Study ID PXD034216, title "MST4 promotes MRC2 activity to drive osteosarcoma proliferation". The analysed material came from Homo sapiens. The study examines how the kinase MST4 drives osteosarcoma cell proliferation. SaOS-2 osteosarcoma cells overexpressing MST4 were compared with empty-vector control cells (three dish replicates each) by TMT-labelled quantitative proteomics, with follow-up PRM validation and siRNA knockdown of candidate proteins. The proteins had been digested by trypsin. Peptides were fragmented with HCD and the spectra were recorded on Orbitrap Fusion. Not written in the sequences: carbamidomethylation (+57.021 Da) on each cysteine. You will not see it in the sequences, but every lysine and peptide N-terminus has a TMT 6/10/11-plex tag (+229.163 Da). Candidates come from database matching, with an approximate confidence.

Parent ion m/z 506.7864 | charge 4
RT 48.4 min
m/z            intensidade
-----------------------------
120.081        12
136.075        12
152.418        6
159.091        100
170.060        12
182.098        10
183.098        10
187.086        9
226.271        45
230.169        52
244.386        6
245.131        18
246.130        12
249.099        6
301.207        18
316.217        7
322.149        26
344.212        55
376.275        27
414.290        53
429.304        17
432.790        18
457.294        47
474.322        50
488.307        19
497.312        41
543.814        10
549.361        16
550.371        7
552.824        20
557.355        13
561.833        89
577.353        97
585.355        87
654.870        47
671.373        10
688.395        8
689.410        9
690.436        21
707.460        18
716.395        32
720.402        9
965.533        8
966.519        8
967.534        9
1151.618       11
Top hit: NLQMWEEMKK
Certainty: confident
Modifications: only the fixed ones; Formula: C82[13C]12H153N18[15N]3O23S2; Calculated monoisotopic mass: 2023.1203 Da; Explained intensity: 56%; Backbone bonds with an ion: 8 of 9; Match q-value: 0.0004; From protein: Bifunctional glutamate/proline--tRNA ligase (EPRS1, P07814); Position in protein: 319-328; Measured neutral mass: 2023.116 Da; Residues whose order the peaks leave open: M8-K9
Fragment matches: y1 = 376.275, y3^2 = 432.790, y4^2 = 497.312, y5^2 = 561.833, y6^2 = 654.870, b1 = 344.212, b2 = 457.294, b3 = 585.355, b4 = 716.395, y4-H2O^2 = 488.307, y5-H2O^2 = 552.824, a1 = 316.217, a2 = 429.304, a3 = 557.355, a4 = 688.395, immonium W = 159.091, whole tag = 230.169